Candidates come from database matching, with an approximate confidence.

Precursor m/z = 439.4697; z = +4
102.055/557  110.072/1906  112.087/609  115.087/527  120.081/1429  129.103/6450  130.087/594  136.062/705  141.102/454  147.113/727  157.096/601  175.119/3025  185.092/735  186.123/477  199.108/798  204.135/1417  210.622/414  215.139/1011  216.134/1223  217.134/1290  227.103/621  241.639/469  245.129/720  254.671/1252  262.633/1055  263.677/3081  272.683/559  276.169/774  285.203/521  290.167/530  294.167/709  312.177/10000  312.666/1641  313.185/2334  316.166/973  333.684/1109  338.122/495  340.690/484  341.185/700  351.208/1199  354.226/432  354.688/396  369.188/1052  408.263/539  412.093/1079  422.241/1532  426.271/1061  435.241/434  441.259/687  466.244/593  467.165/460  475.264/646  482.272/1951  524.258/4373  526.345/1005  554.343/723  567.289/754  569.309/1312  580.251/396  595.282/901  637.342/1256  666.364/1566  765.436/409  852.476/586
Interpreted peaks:
ion	m/z
imm(E)	102.055
imm(H)	110.072
imm(R-NH3)	112.087
y(1)	175.119
a(2)	215.139
b(4)-H3PO4^2	241.639
y(4)^2	262.633
b(5)-H3PO4^2	290.167
y(2)-H2O	294.167
y(2)	312.177
PSK internal	313.185
b(6)-H3PO4^2	354.688
PSKL internal	426.271
ERT(ph) internal	467.165
y(8)^2	475.264
b(4)-H3PO4	482.272
y(4)	524.258
b(4)	580.251
y(5)	637.342
y(6)	765.436
y(7)	852.476
Peptide candidates:
1. LERT(ph)PEPSKLPDHR | 99%
PTMs: phosphorylation on T4
Molecular formula: C72H120N23O26P
Error: -0.9 ppm
Intensity explained: 43%
From protein: non-specific serine/threonine protein kinase (stk-57, V5IM78)
Protein's organism: Neurospora crassa

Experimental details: Source organism: Neurospora crassa. The peptides come from proteins digested with trypsin. Which instrument? Q Exactive.